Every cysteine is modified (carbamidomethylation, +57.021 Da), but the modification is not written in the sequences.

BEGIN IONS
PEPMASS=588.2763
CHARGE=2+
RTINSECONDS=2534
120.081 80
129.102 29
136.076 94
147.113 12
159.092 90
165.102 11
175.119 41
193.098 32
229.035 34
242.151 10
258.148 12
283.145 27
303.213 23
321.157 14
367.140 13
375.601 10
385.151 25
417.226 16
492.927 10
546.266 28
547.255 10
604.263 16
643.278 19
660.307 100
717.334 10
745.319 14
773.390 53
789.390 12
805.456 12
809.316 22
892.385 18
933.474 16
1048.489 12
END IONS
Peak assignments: y1 = 175.119, y3 = 417.226, y4 = 546.266, y5 = 660.307, y6 = 773.390, y5-NH3 = 643.278, b3-H2O = 385.151, Imm-W = 159.092
Candidate peptides: {"ESWLNENQR": "very strong"}
Modifications: none
Intensity explained: 40%
Bond coverage: 5 of 8
Protein: Spectrin beta chain, non-erythrocytic 4 (SPTBN4, Q9H254)
Residues: 442-450

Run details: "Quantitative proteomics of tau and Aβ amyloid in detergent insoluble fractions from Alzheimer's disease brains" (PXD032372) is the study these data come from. Material from Homo sapiens was analysed. Sample conditions: material: frontal cortex; clinical group: Alzheimer's disease. Protease: trypsin. Spectra were recorded on Orbitrap Eclipse using HCD fragmentation.